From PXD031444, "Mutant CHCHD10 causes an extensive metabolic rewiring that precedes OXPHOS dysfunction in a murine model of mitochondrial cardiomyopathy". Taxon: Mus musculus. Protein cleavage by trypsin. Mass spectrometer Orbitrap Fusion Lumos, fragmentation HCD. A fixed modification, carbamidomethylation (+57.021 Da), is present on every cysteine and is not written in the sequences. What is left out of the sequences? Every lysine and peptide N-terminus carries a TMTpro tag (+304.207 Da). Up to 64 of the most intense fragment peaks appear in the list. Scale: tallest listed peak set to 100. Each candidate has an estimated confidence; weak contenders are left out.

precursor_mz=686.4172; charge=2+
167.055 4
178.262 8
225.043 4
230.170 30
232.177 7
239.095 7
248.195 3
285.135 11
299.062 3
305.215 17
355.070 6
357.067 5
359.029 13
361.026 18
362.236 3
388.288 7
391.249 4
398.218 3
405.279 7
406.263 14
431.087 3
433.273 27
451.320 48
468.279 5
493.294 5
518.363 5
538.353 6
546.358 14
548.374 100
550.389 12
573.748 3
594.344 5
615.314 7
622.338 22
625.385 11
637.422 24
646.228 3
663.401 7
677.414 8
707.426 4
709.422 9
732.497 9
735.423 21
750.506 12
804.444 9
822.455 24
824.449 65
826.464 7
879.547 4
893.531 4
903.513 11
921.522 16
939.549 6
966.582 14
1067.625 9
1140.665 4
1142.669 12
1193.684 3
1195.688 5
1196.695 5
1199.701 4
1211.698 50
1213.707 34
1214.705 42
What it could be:
#1 TSELSVK (probable, 90%)
Calculated monoisotopic mass: 1370.8266 Da | Share of listed intensity explained: 33% | Cleavages seen: 6 of 6
Peak annotations: y1 (451.320); y2 (550.389); y3 (637.422); y4 (750.506); y5 (879.547); y6 (966.582); b1 (406.263); b2 (493.294); b3 (622.338); b4 (735.423); b5 (822.455); b6 (921.522); y4-H2O (732.497); b5-H2O (804.444); b6-H2O (903.513); a3 (594.344); a4 (707.426); a6 (893.531); precursor-H2O++ (677.414); cleaved tag (305.215)